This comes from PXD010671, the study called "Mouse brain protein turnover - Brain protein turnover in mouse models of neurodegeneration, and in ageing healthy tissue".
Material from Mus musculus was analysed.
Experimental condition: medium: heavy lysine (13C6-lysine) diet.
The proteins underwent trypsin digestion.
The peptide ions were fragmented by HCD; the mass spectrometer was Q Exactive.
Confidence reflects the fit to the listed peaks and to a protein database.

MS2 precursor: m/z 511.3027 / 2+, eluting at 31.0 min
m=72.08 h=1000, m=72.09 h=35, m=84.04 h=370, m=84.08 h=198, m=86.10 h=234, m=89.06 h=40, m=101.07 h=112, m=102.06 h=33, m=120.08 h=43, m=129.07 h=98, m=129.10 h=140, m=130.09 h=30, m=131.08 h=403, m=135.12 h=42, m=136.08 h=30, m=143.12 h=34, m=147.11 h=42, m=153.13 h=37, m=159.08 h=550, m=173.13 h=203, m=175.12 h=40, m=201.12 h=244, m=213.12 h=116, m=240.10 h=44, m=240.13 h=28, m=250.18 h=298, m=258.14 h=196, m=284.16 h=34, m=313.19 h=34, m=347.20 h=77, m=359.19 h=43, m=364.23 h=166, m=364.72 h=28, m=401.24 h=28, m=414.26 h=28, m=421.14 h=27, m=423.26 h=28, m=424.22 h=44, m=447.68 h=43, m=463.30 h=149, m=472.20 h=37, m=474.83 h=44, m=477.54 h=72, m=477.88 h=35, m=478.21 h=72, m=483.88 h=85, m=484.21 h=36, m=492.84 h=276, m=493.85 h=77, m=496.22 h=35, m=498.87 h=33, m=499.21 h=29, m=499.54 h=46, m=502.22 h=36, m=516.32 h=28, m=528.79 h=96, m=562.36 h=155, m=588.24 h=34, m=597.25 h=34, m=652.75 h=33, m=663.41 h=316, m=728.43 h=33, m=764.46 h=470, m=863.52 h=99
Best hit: SAVTTVVNPK(+6) - 99%
Error: -0.2 ppm
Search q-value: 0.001
Protein: Integrin beta-1 (Itgb1, P09055)
Measured neutral mass: 1020.591 Da
What each peak is: y(1) (153.13) | y(2) (250.18) | y(3) (364.23) | y(4) (463.30) | y(5) (562.36) | y(6) (663.41) | y(7) (764.46) | y(8) (863.52) | b(2) (159.08) | b(3) (258.14) | b(4) (359.19) | y(1)-H2O (135.12) | y(3)-NH3 (347.20) | y(8)-H2O 2+ (423.26) | b(3)-H2O (240.13) | a(2) (131.08) | internal VT-CO (173.13) | internal VT (201.12) | internal VTTV (401.24) | V immonium (72.08)